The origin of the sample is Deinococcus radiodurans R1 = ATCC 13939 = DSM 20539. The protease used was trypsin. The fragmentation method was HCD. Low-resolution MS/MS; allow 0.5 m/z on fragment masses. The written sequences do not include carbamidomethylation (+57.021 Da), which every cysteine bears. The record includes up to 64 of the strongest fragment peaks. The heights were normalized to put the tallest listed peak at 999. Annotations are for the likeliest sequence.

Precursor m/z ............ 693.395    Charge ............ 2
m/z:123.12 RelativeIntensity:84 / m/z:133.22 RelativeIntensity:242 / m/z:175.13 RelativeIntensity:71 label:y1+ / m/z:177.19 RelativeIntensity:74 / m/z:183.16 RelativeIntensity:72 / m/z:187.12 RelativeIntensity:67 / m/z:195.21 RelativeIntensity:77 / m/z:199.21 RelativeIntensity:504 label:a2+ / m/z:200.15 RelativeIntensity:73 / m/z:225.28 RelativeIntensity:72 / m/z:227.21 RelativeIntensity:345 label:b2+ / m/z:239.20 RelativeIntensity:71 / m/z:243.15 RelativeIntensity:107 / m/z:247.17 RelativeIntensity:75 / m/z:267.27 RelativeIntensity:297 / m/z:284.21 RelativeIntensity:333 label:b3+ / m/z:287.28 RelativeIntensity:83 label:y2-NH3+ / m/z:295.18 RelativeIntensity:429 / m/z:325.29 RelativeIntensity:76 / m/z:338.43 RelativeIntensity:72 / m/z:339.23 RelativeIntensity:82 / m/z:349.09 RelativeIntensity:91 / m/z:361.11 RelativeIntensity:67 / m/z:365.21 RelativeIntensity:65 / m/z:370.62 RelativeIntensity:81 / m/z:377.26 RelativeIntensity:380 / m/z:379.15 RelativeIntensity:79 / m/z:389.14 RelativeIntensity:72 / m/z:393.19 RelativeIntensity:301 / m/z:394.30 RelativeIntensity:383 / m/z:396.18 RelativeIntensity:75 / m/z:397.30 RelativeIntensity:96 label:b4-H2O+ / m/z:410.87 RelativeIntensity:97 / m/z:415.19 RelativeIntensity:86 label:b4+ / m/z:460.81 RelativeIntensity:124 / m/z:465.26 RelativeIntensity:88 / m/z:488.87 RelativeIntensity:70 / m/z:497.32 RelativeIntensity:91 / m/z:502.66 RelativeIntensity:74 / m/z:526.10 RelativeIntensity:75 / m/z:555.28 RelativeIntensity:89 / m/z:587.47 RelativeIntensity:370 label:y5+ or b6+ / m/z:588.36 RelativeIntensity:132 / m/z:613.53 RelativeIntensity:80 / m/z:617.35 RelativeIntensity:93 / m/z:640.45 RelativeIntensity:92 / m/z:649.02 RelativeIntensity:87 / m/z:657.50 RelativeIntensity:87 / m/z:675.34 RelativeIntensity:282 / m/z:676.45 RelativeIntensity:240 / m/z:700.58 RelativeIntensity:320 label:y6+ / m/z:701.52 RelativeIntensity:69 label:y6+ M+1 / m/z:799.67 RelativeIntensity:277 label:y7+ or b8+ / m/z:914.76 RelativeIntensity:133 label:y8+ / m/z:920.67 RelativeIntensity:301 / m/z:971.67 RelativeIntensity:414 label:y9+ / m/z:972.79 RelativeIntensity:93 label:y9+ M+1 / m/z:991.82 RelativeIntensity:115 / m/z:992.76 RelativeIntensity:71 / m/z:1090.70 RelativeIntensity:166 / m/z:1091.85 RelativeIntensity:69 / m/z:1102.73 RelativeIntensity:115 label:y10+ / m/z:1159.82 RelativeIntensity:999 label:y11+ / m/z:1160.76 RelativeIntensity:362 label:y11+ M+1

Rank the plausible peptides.
  ILGMGDVLGLIER (confidence 0.99)

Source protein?
Signal recognition particle protein (ffh, Q9RTC9), residues 292 to 304.

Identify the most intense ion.
Peak m/z 1159.82 -> y11+: the last 11 residues (GMGDVLGLIER), charge 1+.

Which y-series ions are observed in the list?
y1, y6, y8, y9, y10 and y11.

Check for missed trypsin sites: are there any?
The peptide contains none.